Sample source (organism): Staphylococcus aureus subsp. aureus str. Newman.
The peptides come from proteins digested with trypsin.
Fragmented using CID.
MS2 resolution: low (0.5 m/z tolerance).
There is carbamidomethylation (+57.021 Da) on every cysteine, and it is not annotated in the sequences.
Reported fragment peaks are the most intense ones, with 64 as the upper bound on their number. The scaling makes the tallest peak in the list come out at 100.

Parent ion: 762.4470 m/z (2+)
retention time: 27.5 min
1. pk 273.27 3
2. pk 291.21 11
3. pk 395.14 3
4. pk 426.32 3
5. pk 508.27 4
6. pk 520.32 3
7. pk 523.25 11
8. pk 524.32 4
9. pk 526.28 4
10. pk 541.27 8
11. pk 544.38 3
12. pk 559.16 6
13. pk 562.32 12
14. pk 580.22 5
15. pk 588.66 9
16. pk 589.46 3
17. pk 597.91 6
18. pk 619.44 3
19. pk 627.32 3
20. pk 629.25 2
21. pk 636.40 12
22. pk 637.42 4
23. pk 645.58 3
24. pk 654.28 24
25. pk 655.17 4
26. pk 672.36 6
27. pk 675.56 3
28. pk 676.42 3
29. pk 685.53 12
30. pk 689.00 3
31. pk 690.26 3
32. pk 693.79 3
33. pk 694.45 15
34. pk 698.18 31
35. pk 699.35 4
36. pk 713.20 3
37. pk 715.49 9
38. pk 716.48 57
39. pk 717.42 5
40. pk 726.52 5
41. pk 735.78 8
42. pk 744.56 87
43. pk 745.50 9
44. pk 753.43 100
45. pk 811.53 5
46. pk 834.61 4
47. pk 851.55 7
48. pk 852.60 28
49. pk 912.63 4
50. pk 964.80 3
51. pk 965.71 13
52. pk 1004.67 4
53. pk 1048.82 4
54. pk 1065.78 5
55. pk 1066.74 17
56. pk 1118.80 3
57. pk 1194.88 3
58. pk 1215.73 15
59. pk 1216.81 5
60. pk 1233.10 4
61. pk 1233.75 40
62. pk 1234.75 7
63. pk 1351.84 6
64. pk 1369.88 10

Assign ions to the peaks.
291.21 y2, 520.32 y4, 619.44 y5, 716.48 y6, 852.60 y7, 965.71 y8, 1066.74 y9, 1194.88 y10, 597.91 y10^2, 698.18 y12^2, 672.36 b6, 1004.67 b9, 1118.80 b10, 1233.75 b11, 1369.88 b12, 685.53 b12^2, 273.27 y2-H2O, 834.61 y7-H2O, 541.27 b5-H2O, 1215.73 b11-H2O, 1351.84 b12-H2O, 654.28 b6-H2O or y11^2, 753.43 precursor-H2O^2, 717.42 y6+i, 1234.75 b11+i

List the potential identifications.
ESIQTLK[+8.0142]PVNDK[+8.0142]K[+8.0142], probability 99%

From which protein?
5-methyltetrahydrofolate-homocysteine methyltransferase (metH, A0A0H3KAS5), residues 280 to 292.

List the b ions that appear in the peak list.
b6, b9, b10, b11 and b12.